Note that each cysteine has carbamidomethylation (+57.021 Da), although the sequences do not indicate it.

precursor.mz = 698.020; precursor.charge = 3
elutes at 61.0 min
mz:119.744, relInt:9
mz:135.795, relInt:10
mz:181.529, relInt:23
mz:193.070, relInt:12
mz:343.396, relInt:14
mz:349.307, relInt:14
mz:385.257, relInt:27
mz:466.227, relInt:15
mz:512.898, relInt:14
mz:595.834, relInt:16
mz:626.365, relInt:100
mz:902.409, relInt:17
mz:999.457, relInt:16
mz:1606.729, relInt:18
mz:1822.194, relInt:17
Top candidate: SGGGTGWGELPPAAEVPGPLSR
Reliability: 60%
Lower-ranked matches: other, probability 40%
Identified fragments: 626.365 [y6] | 595.834 [y12++] | 902.409 [b10] | 999.457 [b11] | 466.227 [internal PPAAE]

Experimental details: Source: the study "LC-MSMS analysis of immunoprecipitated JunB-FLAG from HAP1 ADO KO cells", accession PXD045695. Material from Homo sapiens was analysed. Sample conditions: strain: HAP1; material: cells; genotype: ADO knockout, transfected with JUNB-FLAG plasmid; health: chronic myelogenous leukemia derived cell line; treatment: non-targeting control siRNA; dose: 25 nM siRNA; medium: IMDM; extract: JUNB-FLAG immunoprecipitation (Flag-Trap), Arg-C digest. The peptide ions were fragmented by HCD; the mass spectrometer was Orbitrap Eclipse.